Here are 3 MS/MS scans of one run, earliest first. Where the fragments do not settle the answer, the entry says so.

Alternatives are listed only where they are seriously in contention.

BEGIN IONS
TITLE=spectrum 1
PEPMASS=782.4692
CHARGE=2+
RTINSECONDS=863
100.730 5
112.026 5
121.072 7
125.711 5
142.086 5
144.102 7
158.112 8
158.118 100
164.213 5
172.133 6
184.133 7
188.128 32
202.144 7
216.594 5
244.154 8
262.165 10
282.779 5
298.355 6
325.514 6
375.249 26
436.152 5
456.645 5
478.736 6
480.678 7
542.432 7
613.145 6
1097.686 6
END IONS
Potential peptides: no peptide assigned

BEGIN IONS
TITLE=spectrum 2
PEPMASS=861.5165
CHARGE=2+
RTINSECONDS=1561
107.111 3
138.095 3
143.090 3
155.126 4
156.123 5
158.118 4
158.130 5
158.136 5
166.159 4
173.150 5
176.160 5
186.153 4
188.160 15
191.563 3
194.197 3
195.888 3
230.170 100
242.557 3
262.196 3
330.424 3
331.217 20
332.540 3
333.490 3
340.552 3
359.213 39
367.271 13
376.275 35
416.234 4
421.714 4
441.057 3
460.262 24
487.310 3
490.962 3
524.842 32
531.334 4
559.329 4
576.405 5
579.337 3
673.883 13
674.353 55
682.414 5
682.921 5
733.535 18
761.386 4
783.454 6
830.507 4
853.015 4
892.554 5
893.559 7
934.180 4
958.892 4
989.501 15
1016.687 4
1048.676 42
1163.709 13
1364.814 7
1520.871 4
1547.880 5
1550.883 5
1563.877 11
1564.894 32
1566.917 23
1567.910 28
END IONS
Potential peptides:
  [TMT6plex]-ETVDSVEK[TMT6plex]K[TMT6plex] (99%)
Chemical formula: C67[13C]12H135N14[15N]3O24
Backbone bonds with an ion: 7 of 8
Protein match: Laminin subunit beta-1 (Lamb1, P02469)
Protein's organism: Mus musculus
Matched peaks: 230.170 is whole tag, 674.353 is b4, 1048.676 is y5, 359.213 is b1, 376.275 is y1, 524.842 is y5++, 460.262 is b2, 331.217 is a1, 733.535 is y2, 989.501 is b7, 673.883 is b8++, 1163.709 is y6, 682.921 is y8++ isotope, 682.414 is y8++, 761.386 is b5, 559.329 is b3, 531.334 is a3, 487.310 is int(EK[TMT6plex])

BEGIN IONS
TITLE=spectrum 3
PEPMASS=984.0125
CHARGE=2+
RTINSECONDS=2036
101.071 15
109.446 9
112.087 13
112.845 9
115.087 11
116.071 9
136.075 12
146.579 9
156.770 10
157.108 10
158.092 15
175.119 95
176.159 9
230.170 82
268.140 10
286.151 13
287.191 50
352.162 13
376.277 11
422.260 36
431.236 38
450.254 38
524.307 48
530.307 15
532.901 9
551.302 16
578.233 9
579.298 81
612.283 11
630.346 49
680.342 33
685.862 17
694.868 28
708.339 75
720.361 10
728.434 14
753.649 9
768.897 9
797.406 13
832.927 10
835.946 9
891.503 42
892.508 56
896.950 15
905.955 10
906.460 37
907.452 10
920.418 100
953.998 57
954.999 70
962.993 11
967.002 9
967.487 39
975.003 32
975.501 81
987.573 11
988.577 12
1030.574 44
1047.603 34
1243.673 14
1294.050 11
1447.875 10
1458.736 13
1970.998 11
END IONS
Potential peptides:
  [TMT6plex]-GYEEPDRYVVVGAQR (99%)
Chemical formula: C84[13C]4H136N23[15N]O27
Backbone bonds with an ion: 12 of 14
Protein match: Transferrin receptor protein 1 (Tfrc, Q62351)
Protein's organism: Mus musculus
Matched peaks: 920.418 is b6, 175.119 is y1, 230.170 is whole tag, 975.501 is precursor-NH3++, 579.298 is b3, 708.339 is b4, 287.191 is b1, 630.346 is y11++, 524.307 is y9++, 1030.574 is y9-NH3, 891.503 is y8, 450.254 is b2, 431.236 is y4, 422.260 is a2, 1047.603 is y9, 680.342 is a4, 975.003 is precursor-H2O++, 694.868 is y12++, 685.862 is y12-H2O++, 551.302 is a3, 896.950 is b14++, 158.092 is y1-NH3, 101.071 is immonium Q, 530.307 is y5, 728.434 is y7, 112.087 is immonium R-NH3, 797.406 is b12++, 286.151 is y2-NH3, 136.075 is immonium Y, 832.927 is b13++, 157.108 is y1-H2O, 768.897 is b11++

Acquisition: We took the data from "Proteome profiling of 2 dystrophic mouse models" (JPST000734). The origin of the sample is Mus musculus. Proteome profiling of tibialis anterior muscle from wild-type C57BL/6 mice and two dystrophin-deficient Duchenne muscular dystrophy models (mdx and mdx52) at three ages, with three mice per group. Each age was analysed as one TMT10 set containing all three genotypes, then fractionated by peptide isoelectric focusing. Conditions of this sample: strain: C57BL/6 background; material: tibialis anterior muscle; health: mixed: healthy and Duchenne muscular dystrophy models; multiplexed genotypes: wild type, mdx, mdx52 (3 mice each); fraction: IEF fraction 59. The peptides result from digestion with trypsin. These are HCD spectra acquired on Q Exactive.